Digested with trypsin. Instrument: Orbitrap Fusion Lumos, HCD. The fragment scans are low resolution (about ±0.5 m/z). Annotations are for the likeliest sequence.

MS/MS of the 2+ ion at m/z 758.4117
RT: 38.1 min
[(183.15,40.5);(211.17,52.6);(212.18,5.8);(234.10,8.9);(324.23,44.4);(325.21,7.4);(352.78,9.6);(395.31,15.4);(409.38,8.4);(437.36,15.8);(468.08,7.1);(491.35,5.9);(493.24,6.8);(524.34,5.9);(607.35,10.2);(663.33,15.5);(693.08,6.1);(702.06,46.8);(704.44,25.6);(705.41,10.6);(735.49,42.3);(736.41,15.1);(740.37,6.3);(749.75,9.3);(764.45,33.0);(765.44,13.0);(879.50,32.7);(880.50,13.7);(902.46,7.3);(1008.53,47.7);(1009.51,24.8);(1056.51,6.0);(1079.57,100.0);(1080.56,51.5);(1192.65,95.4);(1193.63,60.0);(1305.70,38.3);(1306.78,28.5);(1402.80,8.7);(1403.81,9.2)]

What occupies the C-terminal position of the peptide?
Arginine, i.e. R.

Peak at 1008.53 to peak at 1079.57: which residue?
With a residue mass of 71.04, alanine (A) matches the gap of 71.04.

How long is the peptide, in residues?
14 residues long.

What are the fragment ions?
183.15 [a2], 211.17 [b2], 324.23 [b3], 409.38 [a4], 437.36 [b4], 491.35 [b5-NH3], 493.24 [y4], 663.33 [y6], 693.08 [y13-H2O++], 702.06 [y13++], 749.75 [precursor-H2O++], 764.45 [y7], 765.44 [y7 13C], 879.50 [y8], 880.50 [y8 13C], 1008.53 [y9], 1009.51 [y9 13C], 1079.57 [y10], 1080.56 [y10 13C], 1192.65 [y11], 1193.63 [y11 13C], 1305.70 [y12], 1306.78 [y12 13C], 1402.80 [y13], 1403.81 [y13 13C]

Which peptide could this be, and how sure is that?
IPILAEDTGLNFGR
Est. probability: 99%

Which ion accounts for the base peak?
mz=1079.57; ion=y10; description=the last 10 residues (AEDTGLNFGR), charge 1+

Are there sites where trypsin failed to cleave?
There are none.

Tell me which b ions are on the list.
b2, b3 and b4.